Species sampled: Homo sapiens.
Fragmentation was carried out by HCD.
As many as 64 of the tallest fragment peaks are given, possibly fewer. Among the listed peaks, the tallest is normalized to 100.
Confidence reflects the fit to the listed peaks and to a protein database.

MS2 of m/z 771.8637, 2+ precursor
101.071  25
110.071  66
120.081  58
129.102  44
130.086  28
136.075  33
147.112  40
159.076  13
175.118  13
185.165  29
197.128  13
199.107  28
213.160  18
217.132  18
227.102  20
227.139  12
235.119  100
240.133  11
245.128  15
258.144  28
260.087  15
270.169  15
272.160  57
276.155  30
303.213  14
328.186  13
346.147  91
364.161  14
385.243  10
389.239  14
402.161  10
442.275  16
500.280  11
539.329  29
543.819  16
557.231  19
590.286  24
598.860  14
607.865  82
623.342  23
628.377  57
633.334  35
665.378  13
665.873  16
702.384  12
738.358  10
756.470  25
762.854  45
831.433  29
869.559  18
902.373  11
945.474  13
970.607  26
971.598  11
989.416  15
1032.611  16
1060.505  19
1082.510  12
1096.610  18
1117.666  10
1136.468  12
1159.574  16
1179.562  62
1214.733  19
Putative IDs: {"HPEPGTWDSFLEK": "99%"}
Formula: C71H99N17O22
Theoretical neutral mass: 1541.7151 Da
Error: -1.4 ppm
Bonds covered: 8 of 12
Observed mass: 1541.713 Da
Stretches of unproven order: H1-P2, G5-W7, S9-F10
Fragment annotation:
ion	m/z
b2	235.119
b3-18	346.147
Imm-H	110.071
y10	1179.562
Imm-F	120.081
precursor-18^2	762.854
y1-18	129.102
y1	147.112
y2	276.155
internal PE-28	199.107
y2-18	258.144
y1-17	130.086
y10^2	590.286
y5	623.342
internal PE	227.102
internal PGTWD	557.231
b9-18	989.416
b3	364.161
y3	389.239
internal GT	159.076
y9	1082.510
b10-18	1136.468
b8-18	902.373
y6	738.358